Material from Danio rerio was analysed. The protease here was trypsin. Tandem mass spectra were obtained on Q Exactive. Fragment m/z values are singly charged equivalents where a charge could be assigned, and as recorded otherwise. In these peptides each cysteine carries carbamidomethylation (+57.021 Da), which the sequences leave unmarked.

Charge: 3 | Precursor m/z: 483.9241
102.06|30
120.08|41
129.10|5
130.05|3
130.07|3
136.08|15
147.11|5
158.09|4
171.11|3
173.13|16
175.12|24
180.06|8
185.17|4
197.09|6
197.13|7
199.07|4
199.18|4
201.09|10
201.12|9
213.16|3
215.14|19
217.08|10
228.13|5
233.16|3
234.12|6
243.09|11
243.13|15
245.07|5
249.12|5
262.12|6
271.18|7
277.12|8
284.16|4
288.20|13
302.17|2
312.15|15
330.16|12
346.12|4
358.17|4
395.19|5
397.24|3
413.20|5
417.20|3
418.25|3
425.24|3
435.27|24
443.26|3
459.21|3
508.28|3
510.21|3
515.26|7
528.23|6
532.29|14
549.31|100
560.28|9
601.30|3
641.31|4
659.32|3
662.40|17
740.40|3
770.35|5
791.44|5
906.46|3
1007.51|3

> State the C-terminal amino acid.
R, that is, arginine.

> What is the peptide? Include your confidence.
LESLTDEINFLR
Confidence: 0.99

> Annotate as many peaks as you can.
[(549.31, "y_4"), (120.08, "F immonium"), (102.06, "E immonium"), (175.12, "y_1"), (435.27, "y_3"), (215.14, "a_2"), (662.40, "y_5"), (173.13, "SL-CO internal"), (243.13, "b_2"), (312.15, "b_3-H2O"), (532.29, "y_4-NH3"), (288.20, "y_2"), (330.16, "b_3"), (217.08, "ES internal"), (201.12, "SL internal"), (271.18, "y_2-NH3"), (234.12, "NF-CO internal"), (262.12, "NF internal"), (228.13, "IN internal"), (791.44, "y_6"), (770.35, "b_7-H2O"), (245.07, "DE internal"), (641.31, "b_6-H2O"), (346.12, "TDE internal"), (158.09, "y_1-NH3"), (199.07, "ES-H2O internal"), (659.32, "b_6"), (1007.51, "y_8"), (459.21, "LTDE internal"), (906.46, "y_7"), (418.25, "y_3-NH3"), (417.20, "SLTD internal"), (425.24, "b_4-H2O"), (302.17, "a_3")]

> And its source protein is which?
Keratin, type II cytoskeletal 8 (krt8, Q6NWF6), residues 238 to 249.

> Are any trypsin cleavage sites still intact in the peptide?
Zero missed sites.